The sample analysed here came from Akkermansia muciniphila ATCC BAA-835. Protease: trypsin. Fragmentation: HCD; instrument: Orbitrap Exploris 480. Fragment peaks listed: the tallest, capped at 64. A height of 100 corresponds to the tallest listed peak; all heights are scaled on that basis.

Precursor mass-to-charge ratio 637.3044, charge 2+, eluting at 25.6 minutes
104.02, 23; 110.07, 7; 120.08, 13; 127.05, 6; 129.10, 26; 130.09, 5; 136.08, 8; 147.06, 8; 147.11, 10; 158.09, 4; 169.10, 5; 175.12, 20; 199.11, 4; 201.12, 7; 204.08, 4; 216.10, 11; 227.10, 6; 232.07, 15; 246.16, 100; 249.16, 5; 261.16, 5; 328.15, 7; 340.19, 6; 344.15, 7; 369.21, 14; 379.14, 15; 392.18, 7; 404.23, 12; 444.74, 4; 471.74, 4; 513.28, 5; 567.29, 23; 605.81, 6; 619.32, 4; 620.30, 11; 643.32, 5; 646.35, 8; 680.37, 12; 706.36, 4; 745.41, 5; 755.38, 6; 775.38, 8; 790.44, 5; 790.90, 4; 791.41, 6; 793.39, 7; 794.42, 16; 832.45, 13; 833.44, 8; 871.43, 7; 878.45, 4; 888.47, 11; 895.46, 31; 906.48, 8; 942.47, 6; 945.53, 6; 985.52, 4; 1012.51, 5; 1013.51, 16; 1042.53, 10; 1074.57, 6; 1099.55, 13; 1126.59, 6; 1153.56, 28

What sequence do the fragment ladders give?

Neutral precursor mass: 1272.594 Da, from m/z 637.3044 at charge 2+.

y ions, from the C-terminus, starting at water plus a proton (19.018):
y1 175.12: +156.10 = R
y3 404.23: +229.11 = maybe Q + T; order not shown
y4 567.29: +163.06 = Y
y5 680.37: +113.08 = L/I
y6 794.42: +114.05 = N
y7 895.46: +101.04 = T
y8 1042.53: +147.07 = F
y9 1099.55: +57.02 = G
Beyond the last y ion, up to the whole peptide (MH+): 174.05 = maybe A + C, or S + S; order not shown

The b series goes from the N-terminus, and its starting value is a proton (1.007):
b2 232.07: +231.06 = maybe C + Q; order not shown
b3 379.14: +147.07 = F

Putting the steps together: [174.05 Da]GFTNLY[229.11 Da]R. This is not a full sequence. L stands for leucine or isoleucine, which have the same mass.

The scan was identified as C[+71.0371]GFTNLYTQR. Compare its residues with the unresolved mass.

Gap 174.05 -> C[+71.0371] (174.046)
Gap 229.11 -> TQ (229.106)
Total: 1272.592 Da calculated, 1272.594 Da from the precursor.

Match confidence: 0.90
Ions assigned:
m/z 175.12: y1
m/z 404.23: y3
m/z 567.29: y4
m/z 680.37: y5
m/z 794.42: y6
m/z 895.46: y7
m/z 1042.53: y8
m/z 1099.55: y9
m/z 232.07: b2
m/z 379.14: b3
m/z 158.09: y1-17
m/z 147.06: a1
m/z 204.08: a2
m/z 120.08: immonium F
m/z 136.08: immonium Y